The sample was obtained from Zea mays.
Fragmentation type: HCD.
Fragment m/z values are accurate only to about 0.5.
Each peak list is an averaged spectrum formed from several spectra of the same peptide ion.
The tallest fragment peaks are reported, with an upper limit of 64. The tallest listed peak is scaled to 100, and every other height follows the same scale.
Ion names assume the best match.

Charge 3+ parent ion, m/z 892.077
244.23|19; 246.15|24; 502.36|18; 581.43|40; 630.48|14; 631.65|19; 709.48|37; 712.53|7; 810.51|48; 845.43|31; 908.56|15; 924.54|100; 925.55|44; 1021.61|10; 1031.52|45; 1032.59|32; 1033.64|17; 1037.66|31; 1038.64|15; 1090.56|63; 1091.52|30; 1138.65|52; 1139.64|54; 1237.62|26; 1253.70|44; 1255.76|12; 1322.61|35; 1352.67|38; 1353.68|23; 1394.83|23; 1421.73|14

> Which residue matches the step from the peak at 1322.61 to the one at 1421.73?
Peak-to-peak difference 99.12; matches valine (V), residue mass 99.07.

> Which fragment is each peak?
246.15 = y2 +AR | 581.43 = y5 +TYA | 709.48 = y6 +Q | 810.51 = y7 +T | 924.54 = y8 +N | 1037.66 = y9 +L | 1138.65 = y10 +T | 1253.70 = y11 +D | 1352.67 = y12 +V | 845.43 = b7 | 1031.52 = b8 +W | 1322.61 = b10 +YQ | 1421.73 = b11 +V | 925.55 = y8 M+1 | 1032.59 = b8 M+1 | 1038.64 = y9 M+1 | 1353.68 = y12 M+1

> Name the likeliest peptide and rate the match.
YDEATHQWYQVDTLNTQTYAAR (prob. 99%)

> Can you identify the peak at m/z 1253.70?
m/z 1253.70: y11, the last 11 residues (DTLNTQTYAAR), charge 1+.